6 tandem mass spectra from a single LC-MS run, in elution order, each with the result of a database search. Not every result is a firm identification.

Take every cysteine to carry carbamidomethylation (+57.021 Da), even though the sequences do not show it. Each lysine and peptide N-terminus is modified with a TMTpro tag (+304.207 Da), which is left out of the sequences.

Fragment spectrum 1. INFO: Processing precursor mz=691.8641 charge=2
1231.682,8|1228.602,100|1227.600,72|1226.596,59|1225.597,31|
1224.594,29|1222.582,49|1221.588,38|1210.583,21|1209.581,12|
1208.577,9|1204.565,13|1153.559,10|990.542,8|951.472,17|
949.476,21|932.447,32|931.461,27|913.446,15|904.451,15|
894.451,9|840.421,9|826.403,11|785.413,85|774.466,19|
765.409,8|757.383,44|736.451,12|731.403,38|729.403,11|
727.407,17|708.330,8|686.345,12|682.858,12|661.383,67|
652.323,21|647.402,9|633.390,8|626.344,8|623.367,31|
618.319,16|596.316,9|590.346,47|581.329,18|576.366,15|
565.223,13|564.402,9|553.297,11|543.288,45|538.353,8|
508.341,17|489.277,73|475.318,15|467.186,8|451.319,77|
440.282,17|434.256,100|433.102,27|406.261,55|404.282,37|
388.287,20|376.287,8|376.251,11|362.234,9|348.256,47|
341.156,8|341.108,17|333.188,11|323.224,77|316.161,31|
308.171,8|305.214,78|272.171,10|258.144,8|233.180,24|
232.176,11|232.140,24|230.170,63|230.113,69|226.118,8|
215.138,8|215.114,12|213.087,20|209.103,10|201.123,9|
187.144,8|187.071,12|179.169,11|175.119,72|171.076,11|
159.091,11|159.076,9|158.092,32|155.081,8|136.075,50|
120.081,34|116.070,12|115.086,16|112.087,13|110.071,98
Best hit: EW(diox)IEGVTGR (probable, 90%)
Formula: C54[13C]7H96N14[15N]2O20
Calculated mass: 1381.7162 Da
Bond coverage: 8 of 8
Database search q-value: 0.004
What each peak is: 112.087 = imm R-NH3; 158.092 = y(1)-NH3; 159.091 = imm W; 175.119 = y(1); 215.114 = y(2)-NH3; 232.140 = y(2); 258.144 = GVT internal; 305.214 = whole tag; 316.161 = y(3)-NH3; 333.188 = y(3); 406.261 = a(1); 434.256 = b(1); 489.277 = y(5); 618.319 = y(6); 652.323 = b(2); 682.858 = parent-H2O^2; 731.403 = y(7); 765.409 = b(3); 894.451 = b(4); 931.461 = y(8)-H2O; 932.447 = y(8)-NH3; 949.476 = y(8); 951.472 = b(5)

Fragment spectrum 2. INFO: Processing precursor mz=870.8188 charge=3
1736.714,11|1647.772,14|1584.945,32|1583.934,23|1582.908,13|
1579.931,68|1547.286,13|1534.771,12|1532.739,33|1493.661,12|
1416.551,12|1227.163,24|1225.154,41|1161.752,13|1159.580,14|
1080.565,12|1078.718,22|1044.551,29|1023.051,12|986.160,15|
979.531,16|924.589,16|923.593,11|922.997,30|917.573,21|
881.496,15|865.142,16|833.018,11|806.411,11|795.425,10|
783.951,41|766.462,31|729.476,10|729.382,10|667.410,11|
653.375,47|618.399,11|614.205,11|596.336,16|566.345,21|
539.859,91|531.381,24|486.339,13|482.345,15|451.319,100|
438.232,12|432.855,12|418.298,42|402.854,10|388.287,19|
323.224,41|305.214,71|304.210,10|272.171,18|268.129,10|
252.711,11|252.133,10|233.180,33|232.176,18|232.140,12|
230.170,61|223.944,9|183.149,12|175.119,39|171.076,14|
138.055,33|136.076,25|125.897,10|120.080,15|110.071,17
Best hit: LIKN(deam)NASTDYDLSDK (confident, 99%)
Formula: C96[13C]21H191N21[15N]6O38
Calculated mass: 2609.4370 Da
Bond coverage: 11 of 14
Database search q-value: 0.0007
What each peak is: 136.076 = imm Y; 305.214 = whole tag; 418.298 = b(1); 451.319 = y(1); 482.345 = b(3)^2; 531.381 = b(2); 539.859 = b(4)^2; 566.345 = y(2); 653.375 = y(3); 766.462 = y(4); 783.951 = b(9)^2; 865.142 = parent-NH3^3; 881.496 = y(5); 922.997 = b(11)^2; 979.531 = b(12)^2; 1023.051 = b(13)^2; 1044.551 = y(6); 1078.718 = b(4); 1080.565 = b(14)^2; 1159.580 = y(7); 1532.739 = y(11); 1647.772 = y(12)

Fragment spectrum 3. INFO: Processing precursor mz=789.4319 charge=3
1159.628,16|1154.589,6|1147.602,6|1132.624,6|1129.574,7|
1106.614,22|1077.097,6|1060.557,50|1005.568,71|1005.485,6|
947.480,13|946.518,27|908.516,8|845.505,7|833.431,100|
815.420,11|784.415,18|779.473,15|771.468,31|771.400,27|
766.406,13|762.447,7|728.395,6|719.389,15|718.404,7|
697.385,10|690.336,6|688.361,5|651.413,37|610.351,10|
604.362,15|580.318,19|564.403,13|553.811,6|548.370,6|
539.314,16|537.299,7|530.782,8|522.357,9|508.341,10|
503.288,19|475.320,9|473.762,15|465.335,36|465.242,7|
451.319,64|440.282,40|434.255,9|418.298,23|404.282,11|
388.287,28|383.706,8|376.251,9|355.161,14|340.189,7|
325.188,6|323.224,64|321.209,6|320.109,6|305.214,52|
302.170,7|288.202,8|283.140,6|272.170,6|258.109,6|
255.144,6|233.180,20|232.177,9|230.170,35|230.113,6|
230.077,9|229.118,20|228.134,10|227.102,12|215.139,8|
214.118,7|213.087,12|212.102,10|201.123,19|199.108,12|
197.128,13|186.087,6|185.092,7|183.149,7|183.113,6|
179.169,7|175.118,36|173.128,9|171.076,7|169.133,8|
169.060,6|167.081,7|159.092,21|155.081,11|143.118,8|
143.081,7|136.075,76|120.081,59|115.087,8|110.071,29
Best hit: unknown

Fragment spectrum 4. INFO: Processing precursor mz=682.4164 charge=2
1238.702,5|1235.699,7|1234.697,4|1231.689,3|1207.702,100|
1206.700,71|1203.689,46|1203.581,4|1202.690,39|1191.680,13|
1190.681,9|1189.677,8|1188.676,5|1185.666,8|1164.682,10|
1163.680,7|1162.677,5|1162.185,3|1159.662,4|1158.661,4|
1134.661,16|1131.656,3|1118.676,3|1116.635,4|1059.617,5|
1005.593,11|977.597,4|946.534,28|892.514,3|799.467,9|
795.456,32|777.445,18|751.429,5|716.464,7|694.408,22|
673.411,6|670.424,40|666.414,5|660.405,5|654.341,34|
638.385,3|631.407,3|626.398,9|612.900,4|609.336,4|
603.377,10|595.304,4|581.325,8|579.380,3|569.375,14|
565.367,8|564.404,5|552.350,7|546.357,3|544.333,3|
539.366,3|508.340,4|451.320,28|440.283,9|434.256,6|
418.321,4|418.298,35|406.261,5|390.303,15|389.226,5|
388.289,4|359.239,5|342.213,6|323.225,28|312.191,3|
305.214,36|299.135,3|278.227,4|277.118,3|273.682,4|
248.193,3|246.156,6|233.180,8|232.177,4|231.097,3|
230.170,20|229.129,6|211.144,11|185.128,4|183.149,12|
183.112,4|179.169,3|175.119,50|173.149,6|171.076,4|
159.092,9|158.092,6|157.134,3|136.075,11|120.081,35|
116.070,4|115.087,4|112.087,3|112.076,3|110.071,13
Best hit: LFETPILAR (confident, 99%)
Formula: C58[13C]7H107N13[15N]2O16
Calculated mass: 1362.8196 Da
Bond coverage: 8 of 8
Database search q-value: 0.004
What each peak is: 112.087 = imm R-NH3; 120.081 = imm F; 158.092 = y(1)-NH3; 175.119 = y(1); 229.129 = y(2)-NH3; 246.156 = y(2); 305.214 = whole tag; 312.191 = TPI internal; 342.213 = y(3)-NH3; 359.239 = y(3); 390.303 = a(1); 418.298 = b(1); 552.350 = y(5)-NH3; 565.367 = b(2); 569.375 = y(5); 666.414 = a(3); 670.424 = y(6); 673.411 = parent-H2O^2; 694.408 = b(3); 777.445 = b(4)-H2O; 795.456 = b(4); 799.467 = y(7); 892.514 = b(5); 946.534 = y(8); 977.597 = a(6); 1005.593 = b(6); 1118.676 = b(7)

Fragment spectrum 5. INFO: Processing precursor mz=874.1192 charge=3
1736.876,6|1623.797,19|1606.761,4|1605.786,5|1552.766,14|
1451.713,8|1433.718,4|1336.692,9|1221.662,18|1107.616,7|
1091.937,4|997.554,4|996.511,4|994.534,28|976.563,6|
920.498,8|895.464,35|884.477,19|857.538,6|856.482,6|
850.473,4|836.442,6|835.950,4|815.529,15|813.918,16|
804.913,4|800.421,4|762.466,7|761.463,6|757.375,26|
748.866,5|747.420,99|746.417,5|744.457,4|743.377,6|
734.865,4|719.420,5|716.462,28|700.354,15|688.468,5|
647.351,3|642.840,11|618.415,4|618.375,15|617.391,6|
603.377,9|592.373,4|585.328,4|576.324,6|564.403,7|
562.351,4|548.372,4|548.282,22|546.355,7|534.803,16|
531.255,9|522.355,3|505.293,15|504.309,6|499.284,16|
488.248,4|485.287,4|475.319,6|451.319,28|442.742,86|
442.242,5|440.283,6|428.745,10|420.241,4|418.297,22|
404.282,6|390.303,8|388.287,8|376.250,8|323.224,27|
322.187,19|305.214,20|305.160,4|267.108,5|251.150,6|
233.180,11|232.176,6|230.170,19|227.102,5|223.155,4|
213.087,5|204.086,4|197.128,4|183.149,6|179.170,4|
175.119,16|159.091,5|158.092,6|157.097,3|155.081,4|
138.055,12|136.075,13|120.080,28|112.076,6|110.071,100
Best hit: AELQ(deam)HIATDDNLVFTVPEFR (confident, 99%)
Formula: C112[13C]7H183N27[15N]2O37
Calculated mass: 2619.3505 Da
Bond coverage: 17 of 19
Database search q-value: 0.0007
What each peak is: 110.071 = imm H; 120.080 = imm F; 158.092 = y(1)-NH3; 175.119 = y(1); 197.128 = VP internal; 223.155 = HI-CO internal; 227.102 = PE internal; 251.150 = HI internal; 267.108 = Q(deam)H internal; 305.160 = y(2)-NH3; 305.214 = whole tag; 322.187 = y(2); 376.250 = b(1); 442.742 = b(5)^2; 499.284 = b(6)^2; 505.293 = b(2); 531.255 = y(4)-NH3; 534.803 = b(7)^2; 548.282 = y(4); 576.324 = b(8)-H2O^2; 585.328 = b(8)^2; 618.375 = b(3); 642.840 = b(9)^2; 647.351 = y(5); 700.354 = b(10)^2; 719.420 = a(4); 747.420 = b(4); 748.866 = b(11)-NH3^2; 757.375 = b(11)^2; 804.913 = b(12)-H2O^2; 813.918 = b(12)^2; 856.482 = a(5); 884.477 = b(5); 895.464 = y(7); 994.534 = y(8); 997.554 = b(6); 1107.616 = y(9); 1221.662 = y(10); 1336.692 = y(11); 1451.713 = y(12); 1552.766 = y(13); 1605.786 = y(14)-H2O; 1606.761 = y(14)-NH3; 1623.797 = y(14); 1736.876 = y(15)

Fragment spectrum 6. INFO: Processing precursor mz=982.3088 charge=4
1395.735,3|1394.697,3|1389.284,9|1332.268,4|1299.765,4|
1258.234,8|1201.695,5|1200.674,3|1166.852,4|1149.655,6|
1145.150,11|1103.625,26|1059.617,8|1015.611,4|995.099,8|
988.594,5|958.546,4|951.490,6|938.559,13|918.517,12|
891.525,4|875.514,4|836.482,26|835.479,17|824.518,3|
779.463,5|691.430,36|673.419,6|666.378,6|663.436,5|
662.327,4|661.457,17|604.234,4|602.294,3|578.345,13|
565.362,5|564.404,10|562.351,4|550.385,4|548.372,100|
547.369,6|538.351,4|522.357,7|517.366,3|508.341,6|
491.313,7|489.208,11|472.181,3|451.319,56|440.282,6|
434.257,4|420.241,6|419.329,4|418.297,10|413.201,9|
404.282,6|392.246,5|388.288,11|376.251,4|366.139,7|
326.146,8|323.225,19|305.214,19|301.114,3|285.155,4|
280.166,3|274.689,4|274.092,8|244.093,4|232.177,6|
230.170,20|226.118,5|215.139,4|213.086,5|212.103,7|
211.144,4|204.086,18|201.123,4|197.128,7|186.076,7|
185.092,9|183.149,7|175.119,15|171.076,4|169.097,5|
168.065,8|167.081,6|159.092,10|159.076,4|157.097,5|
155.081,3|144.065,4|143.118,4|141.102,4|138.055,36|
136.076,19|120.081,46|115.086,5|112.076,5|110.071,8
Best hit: SVSLPSLDPASAKIE(me)GNLIFDPNNYLPK (possible, 60%)
What each peak is: 120.081 = imm F; 136.076 = imm Y; 141.102 = PA-CO internal; 157.097 = PS-CO internal; 159.076 = AS internal; 167.081 = PS-H2O internal; 169.097 = PA internal; 183.149 = LP-CO internal; 185.092 = PS internal; 201.123 = SL internal; 211.144 = LP internal; 212.103 = PN internal; 213.086 = DP internal; 274.689 = y(2)^2; 285.155 = GNL internal; 305.214 = whole tag; 326.146 = PNN internal; 392.246 = b(1); 413.201 = PSLD internal; 451.319 = y(1); 489.208 = PNNY internal; 491.313 = b(2); 548.372 = y(2); 578.345 = b(3); 602.294 = PNNYL internal; 661.457 = y(3); 663.436 = a(4); 673.419 = b(4)-H2O; 691.430 = b(4); 824.518 = y(4); 875.514 = b(6); 938.559 = y(5); 988.594 = b(7); 1059.617 = b(15)^2; 1103.625 = b(8); 1145.150 = b(17)^2; 1149.655 = y(7); 1200.674 = b(9); 1201.695 = b(18)^2; 1258.234 = b(19)^2; 1389.284 = b(21)^2

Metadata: Organism of origin: Homo sapiens. The peptides result from digestion with trypsin. Data were collected with HCD fragmentation on Orbitrap Exploris 480.